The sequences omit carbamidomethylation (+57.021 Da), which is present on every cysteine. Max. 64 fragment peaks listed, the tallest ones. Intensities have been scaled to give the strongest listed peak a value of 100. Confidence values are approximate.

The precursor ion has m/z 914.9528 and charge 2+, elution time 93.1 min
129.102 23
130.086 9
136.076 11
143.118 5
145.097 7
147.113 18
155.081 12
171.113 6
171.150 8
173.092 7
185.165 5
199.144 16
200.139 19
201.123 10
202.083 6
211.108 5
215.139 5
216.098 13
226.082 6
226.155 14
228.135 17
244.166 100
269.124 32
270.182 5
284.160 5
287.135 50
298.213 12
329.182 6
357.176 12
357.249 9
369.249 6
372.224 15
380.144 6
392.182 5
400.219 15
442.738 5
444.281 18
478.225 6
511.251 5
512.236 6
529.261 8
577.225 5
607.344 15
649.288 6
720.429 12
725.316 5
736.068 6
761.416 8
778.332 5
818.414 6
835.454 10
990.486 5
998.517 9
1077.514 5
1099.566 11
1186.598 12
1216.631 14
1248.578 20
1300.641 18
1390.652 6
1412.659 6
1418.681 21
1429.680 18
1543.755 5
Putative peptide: ATNLENSTYDLYSIPK (99%)
PTMs: none; Formula: C81H125N19O29; Share of listed intensity explained: 73%; Backbone bonds with an ion: 14 of 15; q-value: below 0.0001; Precursor neutral mass: 1827.891 Da
Labelled peaks: 129.102 (y1-H2O), 130.086 (y1-NH3), 136.076 (immonium Y), 145.097 (a2), 147.113 (y1), 155.081 (b2-H2O), 173.092 (b2), 200.139 (int. NL-CO), 201.123 (int. SI), 202.083 (int. NS), 216.098 (int. TN), 226.155 (y2-H2O), 228.135 (int. NL), 244.166 (y2), 269.124 (b3-H2O), 287.135 (b3), 329.182 (int. TNL), 357.176 (int. NLE), 357.249 (y3), 372.224 (a4), 380.144 (int. TYD), 392.182 (int. YDL), 400.219 (b4), 444.281 (y4), 511.251 (b5-H2O), 512.236 (b5-NH3), 529.261 (b5), 607.344 (y5), 720.429 (y6), 835.454 (y7), 998.517 (y8), 1099.566 (y9), 1186.598 (y10), 1300.641 (y11), 1412.659 (y12-NH3), 1429.680 (y12)

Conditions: The sample originates from Dicentrarchus labrax. The proteins underwent trypsin digestion. Mass spectrometer used: Q Exactive.